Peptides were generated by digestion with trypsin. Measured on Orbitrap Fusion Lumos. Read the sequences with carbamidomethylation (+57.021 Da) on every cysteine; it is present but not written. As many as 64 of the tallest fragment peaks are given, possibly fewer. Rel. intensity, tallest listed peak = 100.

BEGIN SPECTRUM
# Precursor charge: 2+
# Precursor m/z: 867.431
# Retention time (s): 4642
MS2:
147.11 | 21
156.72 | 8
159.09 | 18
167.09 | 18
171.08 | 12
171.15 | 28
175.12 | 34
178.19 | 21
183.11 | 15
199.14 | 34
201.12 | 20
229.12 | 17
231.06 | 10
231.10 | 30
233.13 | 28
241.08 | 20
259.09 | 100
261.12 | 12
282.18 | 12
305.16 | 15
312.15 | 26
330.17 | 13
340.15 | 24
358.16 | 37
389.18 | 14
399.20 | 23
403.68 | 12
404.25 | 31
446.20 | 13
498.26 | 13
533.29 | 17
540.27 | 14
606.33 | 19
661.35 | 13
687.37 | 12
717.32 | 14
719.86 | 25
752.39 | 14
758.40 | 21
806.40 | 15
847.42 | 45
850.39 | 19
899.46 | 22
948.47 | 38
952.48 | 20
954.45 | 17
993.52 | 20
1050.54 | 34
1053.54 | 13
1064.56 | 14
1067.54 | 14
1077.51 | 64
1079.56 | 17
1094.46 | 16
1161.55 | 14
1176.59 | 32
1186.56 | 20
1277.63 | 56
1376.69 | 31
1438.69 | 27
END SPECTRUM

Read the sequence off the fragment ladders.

The uncharged mass of the precursor at m/z 867.431 (2+) is 1732.847 Da.

For the y series, read from the C-terminus and start from water plus a proton (19.018):
y1 147.11: +128.09 = K
y 404.25: +257.14 = a gap that may be E + K, or R + T (this step gives no order)
y 533.29: +129.04 = E
y 661.35: +128.06 = Q
y 847.42: +186.07 = W
y 948.47: +101.05 = T
y 1077.51: +129.04 = E
y 1176.59: +99.08 = V
y 1277.63: +101.04 = T
y 1376.69: +99.06 = V
Step from the last y ion to MH+: 357.16 = unidentified residues

b series, N-terminal end first, starting from the mass of a proton (1.007):
b2 259.09: +258.08 = maybe E + E
b3 358.16: +99.07 = V

These singly charged ions give only part of the sequence: [258.08 Da]VVTVETWQE[257.14 Da]K.

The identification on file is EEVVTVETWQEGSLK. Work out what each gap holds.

The gap of 258.08 is EE, calculated 258.085.
The gap of 257.14 is GSL, calculated 257.138.
Its calculated mass is 1732.852 Da, and the precursor gives 1732.847.

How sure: 99%
Fragment matches: {"259.09": "b2+", "1077.51": "y9+", "1277.63": "y11+", "847.42": "y7+", "948.47": "y8+", "358.16": "b3+", "199.14": "int VV", "1176.59": "y10+", "404.25": "y4+", "1376.69": "y12+", "231.10": "a2+", "171.15": "int VV-CO", "340.15": "b3-H2O+", "147.11": "y1+", "241.08": "b2-H2O+", "201.12": "int VT", "159.09": "immonium W", "229.12": "int EV", "533.29": "y5+", "183.11": "int VT-H2O", "540.27": "b5-H2O+", "661.35": "y6+", "330.17": "a3+"}